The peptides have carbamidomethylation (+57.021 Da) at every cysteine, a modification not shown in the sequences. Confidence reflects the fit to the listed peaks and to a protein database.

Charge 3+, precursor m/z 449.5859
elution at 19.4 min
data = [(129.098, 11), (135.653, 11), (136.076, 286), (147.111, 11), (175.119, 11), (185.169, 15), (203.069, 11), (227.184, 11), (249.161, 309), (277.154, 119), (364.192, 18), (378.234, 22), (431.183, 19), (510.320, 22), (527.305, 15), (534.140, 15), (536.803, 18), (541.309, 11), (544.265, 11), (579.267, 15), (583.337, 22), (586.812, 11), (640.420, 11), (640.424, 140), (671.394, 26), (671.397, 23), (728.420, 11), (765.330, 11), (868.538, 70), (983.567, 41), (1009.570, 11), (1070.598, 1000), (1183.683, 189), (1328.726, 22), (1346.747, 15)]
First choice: YLSDIDLPVRR
Conf.: 99%
Next best: none found
Modified residues: none; Calculated mass: 1345.7354 Da; Share of listed intensity explained: 89%; Neutral mass: 1345.736 Da; Order taken from the database: L7-R10
Identified fragments: y(9) (1070.60) | a(2) (249.16) | Y immonium (136.08) | y(10) (1183.68) | y(5) (640.42) | b(2) (277.15) | y(7) (868.54) | y(8) (983.57) | y(6)^2 (378.23) | y(10)-H2O^2 (583.34) | y(4)-NH3 (510.32) | b(3) (364.19) | p (1346.75) | y(1) (175.12) | b(10)^2 (586.81)

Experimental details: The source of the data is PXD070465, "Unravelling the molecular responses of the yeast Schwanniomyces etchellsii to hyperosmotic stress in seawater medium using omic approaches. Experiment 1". Sample details: organism: Schwanniomyces etchellsii; strain: CECT 11406; material: yeast cells. Protein cleavage by trypsin. The spectra were recorded on TripleTOF 6600+.